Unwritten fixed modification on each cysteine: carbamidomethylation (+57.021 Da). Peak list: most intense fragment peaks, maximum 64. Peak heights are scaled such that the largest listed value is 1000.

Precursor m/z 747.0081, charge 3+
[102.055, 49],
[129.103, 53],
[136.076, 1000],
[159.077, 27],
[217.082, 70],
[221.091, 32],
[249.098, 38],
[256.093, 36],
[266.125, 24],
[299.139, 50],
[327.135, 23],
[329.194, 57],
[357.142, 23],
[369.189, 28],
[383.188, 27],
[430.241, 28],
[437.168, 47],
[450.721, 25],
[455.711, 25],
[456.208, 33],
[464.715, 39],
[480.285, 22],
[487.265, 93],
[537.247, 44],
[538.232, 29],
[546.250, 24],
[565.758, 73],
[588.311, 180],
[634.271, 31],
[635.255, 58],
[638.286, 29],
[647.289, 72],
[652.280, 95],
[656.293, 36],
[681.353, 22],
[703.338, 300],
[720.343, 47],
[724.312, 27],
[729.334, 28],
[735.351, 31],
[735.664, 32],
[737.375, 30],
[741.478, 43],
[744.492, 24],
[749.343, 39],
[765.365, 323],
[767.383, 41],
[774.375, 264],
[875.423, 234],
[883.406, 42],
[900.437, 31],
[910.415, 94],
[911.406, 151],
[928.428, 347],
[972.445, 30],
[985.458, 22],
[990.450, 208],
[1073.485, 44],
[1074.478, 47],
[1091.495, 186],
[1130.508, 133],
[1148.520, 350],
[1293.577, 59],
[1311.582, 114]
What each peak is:
m/z 329.194: y3
m/z 430.241: y4
m/z 487.265: y5
m/z 588.311: y6
m/z 703.338: y7
m/z 774.375: y8
m/z 875.423: y9
m/z 990.450: y10
m/z 1311.582: y13
m/z 656.293: y13++
m/z 266.125: b2
m/z 538.232: b5
m/z 652.280: b7
m/z 765.365: b8
m/z 383.188: b8++
m/z 928.428: b9
m/z 464.715: b9++
m/z 1091.495: b10
m/z 546.250: b10++
m/z 1148.520: b11
m/z 972.445: y10-H2O
m/z 1293.577: y13-H2O
m/z 647.289: y13-H2O++
m/z 249.098: b2-NH3
m/z 634.271: b7-H2O
m/z 635.255: b7-NH3
m/z 910.415: b9-H2O
m/z 911.406: b9-NH3
m/z 455.711: b9-H2O++
m/z 456.208: b9-NH3++
m/z 1073.485: b10-H2O
m/z 537.247: b10-H2O++
m/z 1130.508: b11-H2O
m/z 565.758: b11-H2O++
m/z 724.312: b14-H2O++
m/z 900.437: a9
m/z 159.077: internal TG
m/z 217.082: internal TD
m/z 221.091: internal YG
m/z 299.139: internal YY-CO
m/z 327.135: internal YY
m/z 437.168: internal YGTD
m/z 136.076: imm. Y
m/z 1074.478: b10-H2O isotope
Best match: QHGNTGGLYYGTDTADTGTGPR, almost certain, 99%
Formula: C93H139N29O36; Error: +3.9 ppm; Intensity explained: 89%; Order not fixed by the main ion series: Q1-H2, G3-T5, G20-R22

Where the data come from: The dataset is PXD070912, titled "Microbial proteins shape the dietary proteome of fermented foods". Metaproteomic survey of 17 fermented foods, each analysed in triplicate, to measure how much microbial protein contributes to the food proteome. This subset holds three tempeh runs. Enzyme: trypsin. Instrument = Orbitrap Exploris 480; fragmentation = HCD.